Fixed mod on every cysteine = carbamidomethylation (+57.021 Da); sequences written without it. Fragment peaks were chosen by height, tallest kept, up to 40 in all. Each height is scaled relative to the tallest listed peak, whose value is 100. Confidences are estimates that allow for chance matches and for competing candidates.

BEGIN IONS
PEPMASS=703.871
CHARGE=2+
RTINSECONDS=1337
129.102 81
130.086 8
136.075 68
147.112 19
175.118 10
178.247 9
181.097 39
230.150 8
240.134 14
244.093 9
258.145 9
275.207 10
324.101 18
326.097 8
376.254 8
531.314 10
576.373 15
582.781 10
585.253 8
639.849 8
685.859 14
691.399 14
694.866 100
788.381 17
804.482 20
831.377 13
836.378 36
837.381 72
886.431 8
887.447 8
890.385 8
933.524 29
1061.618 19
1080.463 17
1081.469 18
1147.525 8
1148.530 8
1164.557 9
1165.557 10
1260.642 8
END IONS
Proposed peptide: ESEKEIDSLTKK
Assignment confidence: 99%
Elemental formula: C59H103N15O24
Calculated mass: 1405.7300 Da
Explained intensity: 45%
Bonds covered: 8 of 11
Neutral mass: 1405.727 Da
Fragment matches:
y_1+: 147.112
y_2+: 275.207
y_3+: 376.254
y_5+: 576.373
y_6+: 691.399
y_7+: 804.482
y_8+: 933.524
y_9+: 1061.618
y_9++: 531.314
b_7+: 831.377
b_11+: 1260.642
y_1-H2O+: 129.102
y_1-NH3+: 130.086
b_5-H2O+: 585.253
prec-H2O++: 694.866

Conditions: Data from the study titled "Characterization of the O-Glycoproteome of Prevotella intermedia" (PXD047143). This one is from Prevotella intermedia ATCC 25611 = DSM 20706. Sample details: strain: ATCC 25611. The proteins underwent trypsin digestion. Note that the instrument was Orbitrap Fusion Lumos.